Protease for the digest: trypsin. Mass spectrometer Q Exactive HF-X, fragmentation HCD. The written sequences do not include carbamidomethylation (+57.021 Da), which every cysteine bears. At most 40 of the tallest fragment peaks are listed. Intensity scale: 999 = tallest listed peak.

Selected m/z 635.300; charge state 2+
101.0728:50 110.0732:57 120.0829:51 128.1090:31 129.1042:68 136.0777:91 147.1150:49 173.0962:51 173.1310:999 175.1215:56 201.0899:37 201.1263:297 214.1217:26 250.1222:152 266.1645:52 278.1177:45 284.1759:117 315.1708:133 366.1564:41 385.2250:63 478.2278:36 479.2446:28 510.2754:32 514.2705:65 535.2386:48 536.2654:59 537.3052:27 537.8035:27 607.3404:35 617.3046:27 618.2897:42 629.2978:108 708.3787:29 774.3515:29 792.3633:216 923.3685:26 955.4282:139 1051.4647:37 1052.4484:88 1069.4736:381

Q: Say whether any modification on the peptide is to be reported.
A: The answer is no.

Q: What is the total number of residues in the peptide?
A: It has 10 residues.

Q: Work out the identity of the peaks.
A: 147.1150 -> y1+ +K, 284.1759 -> y2+ +H, 385.2250 -> y3+ +T, 514.2705 -> y4+ +E, 629.2978 -> y5+ +D, 792.3633 -> y6+ +Y, 955.4282 -> y7+ +Y, 1069.4736 -> y8+ +N, 535.2386 -> y8++, 201.1263 -> b2+ +TV, 315.1708 -> b3+ +N, 129.1042 -> y1-H2O+, 266.1645 -> y2-H2O+, 774.3515 -> y6-H2O+, 1051.4647 -> y8-H2O+, 1052.4484 -> y8-NH3+, 173.1310 -> a2+, 214.1217 -> int VN, 250.1222 -> int NY-CO, 278.1177 -> int NY, 110.0732 -> imm(H), 136.0777 -> imm(Y)

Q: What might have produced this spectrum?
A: TVNYYDETHK
Probability correct: 0.99
Could also be: none

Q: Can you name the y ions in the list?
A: y1, y2, y3, y4, y5, y6, y7 and y8.

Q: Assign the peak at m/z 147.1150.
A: That's y1+ at m/z 147.1150, in other words the last residue (K), charge 1+.

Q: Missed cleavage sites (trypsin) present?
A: Missed cleavages: none.

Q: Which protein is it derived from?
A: Phosphoesterase (CKN69_12920, A0A2R8A1R2, Carnobacterium divergens), residues 150 to 159.